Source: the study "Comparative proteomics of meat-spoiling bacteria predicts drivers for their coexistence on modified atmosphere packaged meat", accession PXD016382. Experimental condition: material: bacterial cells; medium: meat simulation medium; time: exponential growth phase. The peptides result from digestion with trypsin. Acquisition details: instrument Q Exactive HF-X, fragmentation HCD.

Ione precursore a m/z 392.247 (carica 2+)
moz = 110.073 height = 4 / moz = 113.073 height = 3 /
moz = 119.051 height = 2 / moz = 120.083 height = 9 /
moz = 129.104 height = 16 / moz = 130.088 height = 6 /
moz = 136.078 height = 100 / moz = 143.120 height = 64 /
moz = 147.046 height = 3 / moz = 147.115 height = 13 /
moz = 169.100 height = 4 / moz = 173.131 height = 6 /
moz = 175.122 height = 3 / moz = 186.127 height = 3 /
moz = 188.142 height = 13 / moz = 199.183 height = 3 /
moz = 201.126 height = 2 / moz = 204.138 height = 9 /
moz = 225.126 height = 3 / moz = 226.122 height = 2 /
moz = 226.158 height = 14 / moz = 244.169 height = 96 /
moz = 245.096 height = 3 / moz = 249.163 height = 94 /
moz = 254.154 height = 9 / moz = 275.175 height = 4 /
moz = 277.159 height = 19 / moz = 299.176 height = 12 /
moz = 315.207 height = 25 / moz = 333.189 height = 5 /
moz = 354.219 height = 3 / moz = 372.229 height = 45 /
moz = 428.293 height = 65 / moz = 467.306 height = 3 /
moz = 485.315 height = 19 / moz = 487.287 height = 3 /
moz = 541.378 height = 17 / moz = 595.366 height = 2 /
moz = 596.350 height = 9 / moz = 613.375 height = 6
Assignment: [Carbamidomethyl]-LQIPAGK
Posterior probability: 0.45
Other contenders: [Carbamidomethyl]-LQLPAGK, probability 0.45
Mass alone cannot separate the I and L versions.
Peaks accounted for (top candidate):
* 143.12 = a1
* 372.23 = y4
* 485.32 = y5
* 129.10 = y1-18
* 147.12 = y1
* 299.18 = b2
* 204.14 = y2
* 596.35 = y6-17
* 130.09 = y1-17
* 613.38 = y6
* 275.18 = y3
* 354.22 = y4-18
* 186.13 = y2-18
* 226.12 = int(PAG)